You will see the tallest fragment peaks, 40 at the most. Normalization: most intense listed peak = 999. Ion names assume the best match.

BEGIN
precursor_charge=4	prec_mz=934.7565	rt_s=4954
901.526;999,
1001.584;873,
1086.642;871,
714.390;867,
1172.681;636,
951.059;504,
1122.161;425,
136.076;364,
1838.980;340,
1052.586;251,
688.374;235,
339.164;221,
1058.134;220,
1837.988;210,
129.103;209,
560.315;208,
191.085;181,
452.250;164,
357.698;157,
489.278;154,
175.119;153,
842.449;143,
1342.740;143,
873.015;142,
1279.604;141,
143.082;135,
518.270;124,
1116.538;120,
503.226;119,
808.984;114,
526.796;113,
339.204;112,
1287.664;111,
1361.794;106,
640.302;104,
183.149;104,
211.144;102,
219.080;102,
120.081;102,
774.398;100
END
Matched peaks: 136.08 is Imm-Y | 175.12 is y1 | 183.15 is internal PL-CO | 191.09 is a2 | 211.14 is internal PL | 219.08 is b2 | 339.20 is internal PLQ | 357.70 is y6^2 | 503.23 is b5 | 518.27 is y4 | 526.80 is y9^2 | 640.30 is b11^2 | 714.39 is y6 | 808.98 is y14^2 | 842.45 is y7 | 873.02 is y15^2 | 901.53 is y16^2 | 951.06 is y17^2 | 1001.58 is y18^2 | 1052.59 is y9 | 1058.13 is y19^2 | 1086.64 is y20^2 | 1116.54 is b10 | 1122.16 is y21^2 | 1172.68 is y22^2 | 1279.60 is b11 | 1342.74 is b25^2 | 1361.79 is y12
Proposed peptide: SMGNLLEKENYLTAGLTVGQVRPLVPLQPVTQNR, probability 0.99
Formula: C164H275N47O50S
Monoisotopic mass: 3735.0142 Da
Cleavages seen: 19 of 33
Protein's organism: Homo sapiens
Precursor neutral mass: 3734.997 Da
Order taken from the database: S1-M2, G3-L5, L6-N10, V21-R22, P23-V25, P26-L27, P29-V30, T31-N33

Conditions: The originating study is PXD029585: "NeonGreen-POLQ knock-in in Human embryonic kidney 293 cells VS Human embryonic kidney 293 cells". Source species: Homo sapiens. Proteins were subjected to digestion with trypsin. Which instrument and fragmentation? Orbitrap Exploris 480 and HCD.